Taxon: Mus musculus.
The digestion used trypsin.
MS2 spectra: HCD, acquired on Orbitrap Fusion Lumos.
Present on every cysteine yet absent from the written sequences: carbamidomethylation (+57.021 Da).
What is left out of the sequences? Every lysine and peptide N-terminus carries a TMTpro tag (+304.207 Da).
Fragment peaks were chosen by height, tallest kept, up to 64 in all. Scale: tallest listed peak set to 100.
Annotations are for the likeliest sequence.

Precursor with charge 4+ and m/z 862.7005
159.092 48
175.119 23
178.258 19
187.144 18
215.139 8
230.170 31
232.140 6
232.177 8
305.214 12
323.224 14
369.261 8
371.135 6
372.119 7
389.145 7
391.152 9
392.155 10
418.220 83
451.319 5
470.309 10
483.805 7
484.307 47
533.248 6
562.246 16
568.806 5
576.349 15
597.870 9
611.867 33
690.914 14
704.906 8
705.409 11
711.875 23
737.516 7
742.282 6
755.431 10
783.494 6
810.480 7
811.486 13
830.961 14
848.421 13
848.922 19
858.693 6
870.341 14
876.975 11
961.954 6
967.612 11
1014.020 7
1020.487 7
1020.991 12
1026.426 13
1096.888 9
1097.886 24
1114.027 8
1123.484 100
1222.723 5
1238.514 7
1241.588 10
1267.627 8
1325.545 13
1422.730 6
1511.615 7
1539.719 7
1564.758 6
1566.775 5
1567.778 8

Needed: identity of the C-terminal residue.
Arginine, symbol R.

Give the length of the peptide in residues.
23 residues in total.

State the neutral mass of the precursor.
From (m/z − 1.00728) × 4 we get 3446.773 Da.

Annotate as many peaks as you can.
  175.119 y1 +R
  232.140 y2 +G
  418.220 y3 +W
  533.248 y4 +D
  568.806 y7++ +NGK
  1422.730 y10 +TNA
  711.875 y10++
  848.421 y13++ +TGD
  1020.487 y16++ +TQD
  737.516 b1 +K
  369.261 b1++
  967.612 b3 +TE
  484.307 b3++
  576.349 b5++ +PS
  1222.723 b6 +A
  611.867 b6++
  704.906 b7++ +W
  755.431 b8++ +T
  876.975 b10++ +QD
  159.092 W immonium
  305.214 cleaved tag
  705.409 b7++ M+1
  848.922 y13++ M+1
  1020.991 y16++ M+1

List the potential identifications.
KTEPSAWTQDTGDTNANGKDWGR
P(correct): 99%
Could also be: n/a

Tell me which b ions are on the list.
b1, b3, b5, b6, b7, b8 and b10.